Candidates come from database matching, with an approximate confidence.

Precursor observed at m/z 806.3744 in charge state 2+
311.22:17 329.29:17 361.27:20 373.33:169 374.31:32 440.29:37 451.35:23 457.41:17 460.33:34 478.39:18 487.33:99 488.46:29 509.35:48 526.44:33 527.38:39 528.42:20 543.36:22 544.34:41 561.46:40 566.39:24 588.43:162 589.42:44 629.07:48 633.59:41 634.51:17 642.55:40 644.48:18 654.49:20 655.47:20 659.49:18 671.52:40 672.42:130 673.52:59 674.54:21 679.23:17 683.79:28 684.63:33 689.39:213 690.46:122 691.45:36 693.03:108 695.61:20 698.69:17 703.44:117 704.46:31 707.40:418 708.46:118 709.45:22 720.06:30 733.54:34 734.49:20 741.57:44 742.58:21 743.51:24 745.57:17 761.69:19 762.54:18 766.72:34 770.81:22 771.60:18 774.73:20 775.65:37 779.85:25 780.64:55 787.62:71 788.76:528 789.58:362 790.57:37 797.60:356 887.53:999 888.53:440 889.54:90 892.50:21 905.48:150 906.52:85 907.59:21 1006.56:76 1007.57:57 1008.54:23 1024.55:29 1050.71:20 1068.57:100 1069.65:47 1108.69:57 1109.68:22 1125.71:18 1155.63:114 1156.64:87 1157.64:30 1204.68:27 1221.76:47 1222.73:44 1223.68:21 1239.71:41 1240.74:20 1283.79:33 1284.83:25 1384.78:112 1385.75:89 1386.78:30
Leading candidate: QVTQSYW(+15.99)DTNPTR
Conf.: very likely, 90%
Other possibilities: n/a
Elemental formula: C69H102N20O25 | Monoisotopic mass: 1610.7325 Da | Precursor mass error: +1.1 ppm | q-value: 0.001 | From protein: Thrombospondin-1 (THBS1, P07996) | Protein positions: 1042-1054 | Protein's organism: Homo sapiens | Measured neutral mass: 1610.734 Da | Order taken from the database: Q1-V2, P11-R13
Matched peaks: {"311.22": "b3-18", "329.29": "b3", "373.33": "y3", "374.31": "y3 M+1", "440.29": "b4-17", "487.33": "y4", "488.46": "y4 M+1", "526.44": "b5-18", "527.38": "b5-17", "544.34": "b5", "588.43": "y5", "589.42": "y5 M+1", "689.39": "b6-18", "690.46": "b6-18 M+1", "693.03": "y11^2+", "703.44": "y6", "704.46": "y6 M+1", "707.40": "b6", "708.46": "b6 M+1", "797.60": "prec-18^2+", "887.53": "y7-18", "888.53": "y7-18 M+1", "892.50": "b7-17", "905.48": "y7", "906.52": "y7 M+1", "1006.56": "b8-18", "1024.55": "b8", "1068.57": "y8", "1069.65": "y8 M+1", "1155.63": "y9", "1156.64": "y9 M+1", "1239.71": "b10", "1240.74": "b10 M+1", "1283.79": "y10", "1284.83": "y10 M+1", "1384.78": "y11", "1385.75": "y11 M+1"}

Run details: The sample was sourced from Homo sapiens. Sample conditions: material: carotid atherosclerotic plaque tissue; clinical group: carotid atherosclerosis; method: SDS-PAGE in-gel tryptic digest, label-free LC-MS/MS; fraction: gel band 3. Proteolysis was carried out with trypsin. Dissociation method: CID. Fragment m/z values are accurate only to about 0.5.